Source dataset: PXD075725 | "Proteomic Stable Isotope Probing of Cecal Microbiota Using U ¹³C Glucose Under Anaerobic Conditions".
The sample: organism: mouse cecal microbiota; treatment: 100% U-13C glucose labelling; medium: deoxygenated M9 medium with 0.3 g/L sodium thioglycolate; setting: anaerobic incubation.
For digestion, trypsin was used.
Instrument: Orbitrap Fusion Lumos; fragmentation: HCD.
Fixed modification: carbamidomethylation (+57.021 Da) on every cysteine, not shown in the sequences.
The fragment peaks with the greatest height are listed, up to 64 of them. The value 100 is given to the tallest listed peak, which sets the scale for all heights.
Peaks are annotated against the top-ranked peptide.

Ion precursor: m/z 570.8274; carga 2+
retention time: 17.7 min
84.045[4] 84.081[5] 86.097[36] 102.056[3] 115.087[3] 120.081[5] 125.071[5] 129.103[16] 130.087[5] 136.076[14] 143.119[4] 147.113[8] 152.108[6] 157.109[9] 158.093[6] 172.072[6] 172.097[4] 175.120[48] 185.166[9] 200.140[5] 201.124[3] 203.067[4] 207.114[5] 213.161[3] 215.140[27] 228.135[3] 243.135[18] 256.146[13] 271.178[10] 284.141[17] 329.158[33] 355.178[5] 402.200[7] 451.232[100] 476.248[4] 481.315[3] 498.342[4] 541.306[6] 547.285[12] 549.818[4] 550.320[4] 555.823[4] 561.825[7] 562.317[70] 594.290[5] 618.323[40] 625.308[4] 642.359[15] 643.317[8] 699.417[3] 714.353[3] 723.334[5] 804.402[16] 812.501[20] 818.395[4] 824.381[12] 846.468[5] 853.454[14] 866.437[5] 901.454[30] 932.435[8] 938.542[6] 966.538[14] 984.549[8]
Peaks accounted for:
y1 +R 175.120
y4 +PLL 498.342
y6 +NS 699.417
y7 +I 812.501
y9 +GD 984.549
b3 +RGD 329.158
b6 +INS 643.317
b8 +PL 853.454
b9 +L 966.538
y1-H2O 157.109
y1-NH3 158.093
y2-NH3 271.178
y4-NH3 481.315
b6-H2O 625.308
a9 938.542
p-H2O 2+ 561.825
p-NH3 2+ 562.317
L/I immonium 86.097
Peptide call: RGDINSPLLR
Confidence in the match: 0.99
Chemical formula: C48H85N17O15 | Calculated mass: 1139.6411 Da | Error: -0.8 ppm | Bonds covered: 6 of 9 | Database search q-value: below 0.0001 | Neutral mass: 1139.640 Da | Order not shown by the fragments: G2-D3, N5-S6, P7-L8